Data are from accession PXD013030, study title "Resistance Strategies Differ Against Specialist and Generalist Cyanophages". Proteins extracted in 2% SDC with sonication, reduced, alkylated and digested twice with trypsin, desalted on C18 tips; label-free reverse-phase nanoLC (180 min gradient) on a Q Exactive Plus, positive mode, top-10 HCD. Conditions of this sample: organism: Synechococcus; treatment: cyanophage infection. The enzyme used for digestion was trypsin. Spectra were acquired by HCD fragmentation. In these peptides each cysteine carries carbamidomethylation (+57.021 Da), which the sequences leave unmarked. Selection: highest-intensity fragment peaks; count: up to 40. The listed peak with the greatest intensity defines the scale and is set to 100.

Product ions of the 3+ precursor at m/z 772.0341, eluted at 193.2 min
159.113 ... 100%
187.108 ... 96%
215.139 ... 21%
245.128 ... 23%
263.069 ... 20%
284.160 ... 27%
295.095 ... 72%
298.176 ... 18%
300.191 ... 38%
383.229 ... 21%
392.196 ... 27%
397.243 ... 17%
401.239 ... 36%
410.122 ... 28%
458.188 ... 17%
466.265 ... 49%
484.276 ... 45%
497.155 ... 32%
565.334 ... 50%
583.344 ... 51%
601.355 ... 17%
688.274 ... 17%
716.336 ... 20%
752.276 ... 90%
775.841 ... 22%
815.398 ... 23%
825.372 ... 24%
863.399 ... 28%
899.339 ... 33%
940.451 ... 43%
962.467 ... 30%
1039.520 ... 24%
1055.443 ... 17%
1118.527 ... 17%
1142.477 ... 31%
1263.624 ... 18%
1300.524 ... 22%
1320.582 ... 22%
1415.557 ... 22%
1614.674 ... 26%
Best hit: SVITTVVGAADSASRFPSASDM[Oxidation]E (prob. 99%)
Mods: oxidation on M22
Formula: C96H156N26O38S
Intensity explained: 62%
Bonds covered: 12 of 22
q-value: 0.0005
Measured neutral mass: 2313.080 Da
Specificity: one end was not made by the enzyme
Explained peaks: 295.10 = y2, 410.12 = y3, 497.16 = y4, 752.28 = y7, 899.34 = y8, 1055.44 = y9, 1142.48 = y10, 1614.67 = y16, 187.11 = b2, 300.19 = b3, 401.24 = b4, 601.36 = b6, 688.27 = y7-CH4SO, 383.23 = b4-H2O, 484.28 = b5-H2O, 583.34 = b6-H2O, 159.11 = a2, 215.14 = internal IT, 245.13 = internal FP, 263.07 = internal DM[Oxidation], 458.19 = internal PSASD